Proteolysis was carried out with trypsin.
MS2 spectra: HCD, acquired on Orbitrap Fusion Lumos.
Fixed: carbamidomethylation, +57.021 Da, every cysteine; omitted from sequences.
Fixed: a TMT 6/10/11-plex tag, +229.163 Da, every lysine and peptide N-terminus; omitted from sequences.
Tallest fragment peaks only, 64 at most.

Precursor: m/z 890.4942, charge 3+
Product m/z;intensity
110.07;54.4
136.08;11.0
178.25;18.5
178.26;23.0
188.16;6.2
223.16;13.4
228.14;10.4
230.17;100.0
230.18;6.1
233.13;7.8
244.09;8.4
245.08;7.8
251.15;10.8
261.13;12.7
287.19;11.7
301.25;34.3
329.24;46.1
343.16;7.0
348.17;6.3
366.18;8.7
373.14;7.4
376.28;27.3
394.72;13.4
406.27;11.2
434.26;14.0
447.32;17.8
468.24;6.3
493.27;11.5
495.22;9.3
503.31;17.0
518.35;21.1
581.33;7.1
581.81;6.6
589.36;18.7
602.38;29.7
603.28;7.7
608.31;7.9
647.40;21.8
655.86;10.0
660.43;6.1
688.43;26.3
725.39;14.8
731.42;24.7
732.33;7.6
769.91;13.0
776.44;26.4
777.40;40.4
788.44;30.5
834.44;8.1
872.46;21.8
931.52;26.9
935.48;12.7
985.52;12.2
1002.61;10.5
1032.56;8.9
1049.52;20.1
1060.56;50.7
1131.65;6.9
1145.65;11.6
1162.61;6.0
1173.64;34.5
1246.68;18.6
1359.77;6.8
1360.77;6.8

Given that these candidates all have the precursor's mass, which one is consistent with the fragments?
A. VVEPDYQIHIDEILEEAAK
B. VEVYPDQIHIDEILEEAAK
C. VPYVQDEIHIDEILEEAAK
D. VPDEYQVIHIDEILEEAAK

Choice C, VPYVQDEIHIDEILEEAAK.

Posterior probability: 99%
Ion assignments: y1 376.28, y2 447.32, y3 518.35, y4 647.40, y5 776.44, y7 1002.61, y8 1131.65, y9 1246.68, y10 1359.77, b1 329.24, b3 589.36, b4 688.43, b6 931.52, b7 1060.56, b8 1173.64, b9++ 655.86, b11++ 769.91, b12++ 834.44, y18-NH3++ 1162.61, a1 301.25, a4 660.43, a7 1032.56, a8 1145.65, int. IH-CO 223.16, int. VQ 228.14, int. PY-CO 233.13, int. QD 244.09, int. DE 245.08, int. IH 251.15, int. PY 261.13, int. VQD 343.16, int. HID 366.18, int. QDE 373.14, int. DEIH 495.22, int. PYVQD 603.28, int. PYVQDE 732.33, immonium H 110.07, immonium Y 136.08, cleaved tag 230.17, y10 M+1 1360.77